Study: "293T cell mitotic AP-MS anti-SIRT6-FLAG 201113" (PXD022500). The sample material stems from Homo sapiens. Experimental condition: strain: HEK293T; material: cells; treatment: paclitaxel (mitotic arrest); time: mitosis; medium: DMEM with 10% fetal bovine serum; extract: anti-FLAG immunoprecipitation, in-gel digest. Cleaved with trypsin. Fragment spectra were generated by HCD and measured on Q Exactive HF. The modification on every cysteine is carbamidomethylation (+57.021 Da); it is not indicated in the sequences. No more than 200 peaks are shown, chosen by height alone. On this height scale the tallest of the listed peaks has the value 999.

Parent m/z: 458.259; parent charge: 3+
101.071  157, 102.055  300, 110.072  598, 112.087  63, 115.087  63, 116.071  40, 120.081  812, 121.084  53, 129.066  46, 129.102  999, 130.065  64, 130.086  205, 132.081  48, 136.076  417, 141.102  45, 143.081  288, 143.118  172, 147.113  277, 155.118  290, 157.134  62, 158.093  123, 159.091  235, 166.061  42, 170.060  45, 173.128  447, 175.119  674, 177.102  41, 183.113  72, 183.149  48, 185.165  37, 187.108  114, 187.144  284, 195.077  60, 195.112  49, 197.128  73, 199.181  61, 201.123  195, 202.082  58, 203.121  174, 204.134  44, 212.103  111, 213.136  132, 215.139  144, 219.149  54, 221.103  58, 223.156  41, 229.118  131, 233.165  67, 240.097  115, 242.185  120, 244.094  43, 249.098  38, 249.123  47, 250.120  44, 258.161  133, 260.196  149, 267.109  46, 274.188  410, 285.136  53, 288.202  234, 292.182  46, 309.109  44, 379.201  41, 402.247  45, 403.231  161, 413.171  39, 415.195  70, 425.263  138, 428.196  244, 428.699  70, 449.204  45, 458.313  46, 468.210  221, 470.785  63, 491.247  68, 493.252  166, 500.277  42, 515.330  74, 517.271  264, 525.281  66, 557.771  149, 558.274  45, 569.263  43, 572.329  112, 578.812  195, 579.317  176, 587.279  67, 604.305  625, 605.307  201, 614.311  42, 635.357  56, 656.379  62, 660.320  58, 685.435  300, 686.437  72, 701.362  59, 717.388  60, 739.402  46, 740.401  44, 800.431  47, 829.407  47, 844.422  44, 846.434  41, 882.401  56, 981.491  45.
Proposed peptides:
  LKWVEISNEVR | 99%
Mods: none
Chemical formula: C62H101N17O18
Matched intensity: 24%
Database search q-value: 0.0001
From protein: Nucleolar transcription factor 1 (UBTF, P17480)
Protein's organism: Homo sapiens
Precursor neutral mass: 1371.755 Da
Order not fixed by the main ion series: L1-K2, W3-V4
Annotation: 102.055 is E immonium | 112.087 is R-NH3 immonium | 158.093 is y1-NH3 | 159.091 is W immonium | 175.119 is y1 | 242.185 is b2 | 274.188 is y2 | 403.231 is y3 | 415.195 is internal-WVE | 517.271 is y4 | 587.279 is y5-NH3 | 604.305 is y5 | 605.307 is y5 13C | 656.379 is b5 | 717.388 is y6 | 829.407 is y7-NH3 | 846.434 is y7